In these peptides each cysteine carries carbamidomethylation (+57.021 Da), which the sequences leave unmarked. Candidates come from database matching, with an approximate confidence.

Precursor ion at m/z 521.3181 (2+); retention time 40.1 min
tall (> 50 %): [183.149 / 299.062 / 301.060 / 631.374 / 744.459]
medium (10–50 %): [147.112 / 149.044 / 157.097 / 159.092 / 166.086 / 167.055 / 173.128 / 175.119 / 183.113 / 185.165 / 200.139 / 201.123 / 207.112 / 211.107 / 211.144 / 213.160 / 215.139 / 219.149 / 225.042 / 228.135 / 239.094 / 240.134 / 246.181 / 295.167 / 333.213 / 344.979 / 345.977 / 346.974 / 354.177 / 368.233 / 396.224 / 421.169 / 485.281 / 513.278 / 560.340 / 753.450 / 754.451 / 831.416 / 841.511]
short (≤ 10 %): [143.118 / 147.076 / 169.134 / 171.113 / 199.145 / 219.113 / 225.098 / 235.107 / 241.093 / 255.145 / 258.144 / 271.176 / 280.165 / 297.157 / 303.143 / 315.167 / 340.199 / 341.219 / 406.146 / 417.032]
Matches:
1. LSPLAGGLSVK: 99%
Precursor error: -1.3 ppm; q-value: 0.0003; Organism: Madurella mycetomatis; Residues whose order the peaks leave open: L1-S2, G6-L8
Peak annotations: y1 at 147.112; a2 at 173.128; b2-H2O at 183.113; b2 at 201.123; int(GGL) at 228.135; int(GLS-H2O) at 240.134; y2 at 246.181; int(GLS) at 258.144; b3-H2O at 280.165; int(GGLS) at 315.167; y3 at 333.213; int(PLAGG) at 396.224; y6 at 560.340; y7 at 631.374; y8 at 744.459; y9 at 841.511

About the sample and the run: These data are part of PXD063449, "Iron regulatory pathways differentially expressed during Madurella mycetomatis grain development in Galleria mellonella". Sampled organism(s): Madurella mycetomatis. Sample details: strain: MM55; material: mycelia; treatment: iron limitation; time: 7 days; medium: iron-deplete yeast nitrogen base with glucose and glutamine, pH 6.5; extract: SDS lysate, FASP tryptic digest. The protease used was trypsin. The peptide ions were fragmented by HCD; the mass spectrometer was Q Exactive.